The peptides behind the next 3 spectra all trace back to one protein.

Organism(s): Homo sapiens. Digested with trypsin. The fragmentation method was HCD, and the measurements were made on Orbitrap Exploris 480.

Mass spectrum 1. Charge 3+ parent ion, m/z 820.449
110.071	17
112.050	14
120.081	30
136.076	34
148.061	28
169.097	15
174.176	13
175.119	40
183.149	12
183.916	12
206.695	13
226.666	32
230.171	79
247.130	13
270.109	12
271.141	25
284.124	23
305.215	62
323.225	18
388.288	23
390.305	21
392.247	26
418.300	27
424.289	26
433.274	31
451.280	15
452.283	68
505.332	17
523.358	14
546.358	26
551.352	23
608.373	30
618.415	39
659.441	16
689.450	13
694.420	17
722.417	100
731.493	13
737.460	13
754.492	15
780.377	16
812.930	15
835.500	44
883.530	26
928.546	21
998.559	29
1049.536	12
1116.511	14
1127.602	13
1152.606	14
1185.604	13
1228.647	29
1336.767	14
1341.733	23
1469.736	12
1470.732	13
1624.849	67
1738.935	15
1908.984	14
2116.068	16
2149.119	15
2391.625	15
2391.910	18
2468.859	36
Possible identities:
1. (+304.21)-FVGNLPADITEDEFK(+304.21)R (very strong)
Peak annotations:
- 120.081: imm F
- 175.119: y1
- 271.141: internal VGN
- 284.124: internal PAD
- 305.215: cleaved tag
- 424.289: a1
- 452.283: b1
- 523.358: a2
- 551.352: b2
- 608.373: b3
- 694.420: a4
- 722.417: b4
- 737.460: y3-17
- 754.492: y3
- 812.930: y11^2+
- 835.500: b5
- 883.530: y4
- 998.559: y5
- 1127.602: y6
- 1228.647: y7
- 1341.733: y8
- 1624.849: y11
- 1908.984: y14

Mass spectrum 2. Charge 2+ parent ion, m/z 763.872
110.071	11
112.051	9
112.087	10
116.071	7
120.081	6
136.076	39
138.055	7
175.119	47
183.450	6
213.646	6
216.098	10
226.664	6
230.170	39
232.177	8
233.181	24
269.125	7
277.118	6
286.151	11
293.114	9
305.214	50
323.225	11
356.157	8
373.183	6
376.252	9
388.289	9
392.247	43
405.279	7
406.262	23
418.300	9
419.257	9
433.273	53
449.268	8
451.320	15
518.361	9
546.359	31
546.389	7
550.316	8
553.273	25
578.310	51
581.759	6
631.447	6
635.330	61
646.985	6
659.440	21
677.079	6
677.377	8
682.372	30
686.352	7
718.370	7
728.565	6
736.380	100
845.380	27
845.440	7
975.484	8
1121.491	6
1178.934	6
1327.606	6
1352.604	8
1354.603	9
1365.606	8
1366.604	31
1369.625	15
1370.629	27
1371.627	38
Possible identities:
1. (+304.21)-TFEYEYSQR (very strong)
Peak annotations:
- 112.087: imm R-17
- 120.081: imm F
- 136.076: imm Y
- 175.119: y1
- 286.151: y2-17
- 305.214: cleaved tag
- 373.183: y3-17
- 406.262: b1
- 553.273: y4
- 682.372: b3
- 845.380: y6
- 845.440: b4
- 1121.491: y8

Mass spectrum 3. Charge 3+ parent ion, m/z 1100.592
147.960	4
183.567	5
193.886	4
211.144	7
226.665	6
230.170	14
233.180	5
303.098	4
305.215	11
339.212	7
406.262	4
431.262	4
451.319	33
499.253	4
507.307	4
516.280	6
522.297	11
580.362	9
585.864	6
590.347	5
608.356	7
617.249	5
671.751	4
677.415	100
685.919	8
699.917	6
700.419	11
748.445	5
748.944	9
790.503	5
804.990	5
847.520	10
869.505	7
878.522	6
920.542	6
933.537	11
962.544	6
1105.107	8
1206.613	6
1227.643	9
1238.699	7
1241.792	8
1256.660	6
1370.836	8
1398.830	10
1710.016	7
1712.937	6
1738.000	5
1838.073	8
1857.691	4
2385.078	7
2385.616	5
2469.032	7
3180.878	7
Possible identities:
1. (+304.21)-TTTPRPVIVEPLEQLDDEDGLPEK(+304.21) (very strong)
Peak annotations:
- 211.144: internal PL
- 305.215: cleaved tag
- 339.212: y3^2+
- 406.262: b1
- 431.262: b5^2+
- 451.319: y1
- 507.307: b2
- 580.362: y2
- 585.864: b8^2+
- 590.347: b3-18
- 608.356: b3
- 677.415: y3
- 699.917: b10^2+
- 748.445: b11^2+
- 748.944: b11^2+ M+1
- 790.503: y4
- 804.990: b12^2+
- 847.520: y5
- 869.505: b13^2+
- 933.537: b14^2+
- 962.544: y6
- 1105.107: b17^2+
- 1206.613: y8
- 1370.836: a10
- 1398.830: b10
- 1710.016: a13
- 1738.000: b13

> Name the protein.
Splicing factor, proline- and glutamine-rich (SFPQ, P23246).

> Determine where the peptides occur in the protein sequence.
FVGNLPADITEDEFKR (300-315), TTTPRPVIVEPLEQLDDEDGLPEK (439-462), TFEYEYSQR (485-493).

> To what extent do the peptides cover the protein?
7%, that is 49 of 707 residues.